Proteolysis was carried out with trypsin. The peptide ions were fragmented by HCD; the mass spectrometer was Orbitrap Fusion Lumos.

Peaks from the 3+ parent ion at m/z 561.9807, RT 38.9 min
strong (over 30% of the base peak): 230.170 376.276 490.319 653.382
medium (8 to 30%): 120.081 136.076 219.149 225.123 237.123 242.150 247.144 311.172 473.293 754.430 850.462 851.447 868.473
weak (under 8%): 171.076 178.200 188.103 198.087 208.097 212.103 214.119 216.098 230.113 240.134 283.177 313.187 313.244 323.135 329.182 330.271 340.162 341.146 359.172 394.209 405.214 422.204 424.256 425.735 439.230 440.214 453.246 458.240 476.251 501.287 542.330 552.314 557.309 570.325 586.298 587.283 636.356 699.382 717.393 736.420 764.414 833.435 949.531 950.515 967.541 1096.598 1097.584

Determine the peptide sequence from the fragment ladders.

The precursor ion at m/z 561.9807 carries charge 3+, so its neutral mass is 1682.920 Da.

In the y series, reading runs from the C-terminus and begins at water plus a proton (19.018):
y1 376.276: +357.258 = K(+229.16)
y2 490.319: +114.043 = N
y3 653.382: +163.063 = Y
y4 754.430: +101.048 = T
y5 868.473: +114.043 = N
y6 967.541: +99.068 = V
What is left from the last y ion to MH+: 716.39 = a gap (residues unknown)

b ladder (N-terminus first), start = proton (1.007):
b2 242.150: +241.143 = a mass that would fit L/I + Q
b3 313.187: +71.037 = A
b? 570.325: +257.138 = a mass that would fit R + T
b? 717.393: +147.068 = F

Partial sequence: [241.143 Da]A[257.138 Da]FVNTYNK(+229.16).

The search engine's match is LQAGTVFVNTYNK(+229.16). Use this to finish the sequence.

241.143: LQ, 241.143 by calculation
257.138: GTV, 257.138 by calculation
Whole peptide: calculated 1682.919 Da, measured 1682.920.

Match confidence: 99%
Fragment assignments: 120.081 (Imm-F), 136.076 (Imm-Y), 188.103 (int(NT-CO)), 198.087 (int(NT-H2O)), 212.103 (int(AGT-H2O)), 214.119 (int(VN)), 216.098 (int(NT)), 219.149 (int(VF-CO)), 225.123 (b2-NH3), 230.113 (int(AGT)), 230.170 (intact tag), 242.150 (b2), 247.144 (int(VF)), 313.187 (b3), 329.182 (int(AGTV)), 376.276 (y1), 405.214 (int(GTVF)), 425.735 (y5-H2O++), 453.246 (b5-H2O), 473.293 (y2-NH3), 490.319 (y2), 542.330 (a6), 552.314 (b6-H2O), 570.325 (b6), 636.356 (y3-NH3), 653.382 (y3), 699.382 (b7-H2O), 717.393 (b7), 736.420 (y4-H2O), 754.430 (y4), 850.462 (y5-H2O), 851.447 (y5-NH3), 868.473 (y5), 949.531 (y6-H2O), 950.515 (y6-NH3), 967.541 (y6), 1096.598 (y7-H2O), 1097.584 (y7-NH3)